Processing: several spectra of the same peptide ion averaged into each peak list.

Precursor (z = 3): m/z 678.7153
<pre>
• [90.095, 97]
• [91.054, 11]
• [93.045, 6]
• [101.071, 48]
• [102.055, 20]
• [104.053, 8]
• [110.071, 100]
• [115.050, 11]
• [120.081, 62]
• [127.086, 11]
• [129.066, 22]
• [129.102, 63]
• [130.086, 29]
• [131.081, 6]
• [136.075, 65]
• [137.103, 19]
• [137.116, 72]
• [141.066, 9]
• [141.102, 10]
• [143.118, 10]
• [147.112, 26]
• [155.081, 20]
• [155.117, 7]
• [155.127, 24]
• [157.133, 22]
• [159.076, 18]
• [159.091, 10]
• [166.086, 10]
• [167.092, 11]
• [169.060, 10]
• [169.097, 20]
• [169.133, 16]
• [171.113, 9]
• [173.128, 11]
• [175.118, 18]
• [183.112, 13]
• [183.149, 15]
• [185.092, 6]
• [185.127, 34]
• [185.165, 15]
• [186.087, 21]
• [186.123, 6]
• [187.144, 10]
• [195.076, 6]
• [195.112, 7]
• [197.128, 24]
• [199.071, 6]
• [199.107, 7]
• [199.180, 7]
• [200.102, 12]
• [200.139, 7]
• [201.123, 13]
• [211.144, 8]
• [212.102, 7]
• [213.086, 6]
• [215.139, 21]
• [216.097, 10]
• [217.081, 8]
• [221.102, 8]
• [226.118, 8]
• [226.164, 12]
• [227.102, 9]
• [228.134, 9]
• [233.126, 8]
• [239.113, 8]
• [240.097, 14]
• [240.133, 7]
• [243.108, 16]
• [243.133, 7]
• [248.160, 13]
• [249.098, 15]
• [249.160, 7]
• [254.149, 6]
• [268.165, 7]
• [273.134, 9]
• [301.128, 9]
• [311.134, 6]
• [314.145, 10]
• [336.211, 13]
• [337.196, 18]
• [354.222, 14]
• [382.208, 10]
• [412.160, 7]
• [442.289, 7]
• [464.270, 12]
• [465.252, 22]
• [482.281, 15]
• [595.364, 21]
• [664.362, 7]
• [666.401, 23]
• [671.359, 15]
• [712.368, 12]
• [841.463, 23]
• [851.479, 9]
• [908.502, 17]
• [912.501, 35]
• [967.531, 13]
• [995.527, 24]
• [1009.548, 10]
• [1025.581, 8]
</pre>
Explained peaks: 155.127 = y1; 226.164 = y2; 354.222 = y3; 482.281 = y4; 595.364 = y5; 666.401 = y6; 851.479 = y8; 908.502 = y9; 1009.548 = y10; 671.359 = b6; 841.463 = b8; 912.501 = b9; 1025.581 = b10; 137.116 = y1-H2O; 336.211 = y3-H2O; 337.196 = y3-NH3; 464.270 = y4-H2O; 465.252 = y4-NH3; 216.097 = internal TGG; 243.108 = internal GGQ; 314.145 = internal GGQA; 101.071 = Q immonium; 136.075 = Y immonium
Best match: K[Label:13C(6)15N(2)]GYINSLGALTGGQALQQAK[Label:13C(6)15N(2)]
Estimated confidence: 0.99
Modifications: a heavy SILAC label on K1 and a heavy SILAC label on K20
Molecular formula: C76[13C]12H148N22[15N]4O28
Calculated mass: 2033.1240 Da
Cleavages seen: 12 of 19
Protein match: Isocitrate lyase (aceA, P0A9G6)
Taxon: Escherichia coli

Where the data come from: Source organism: Escherichia coli. The fragments were produced by HCD.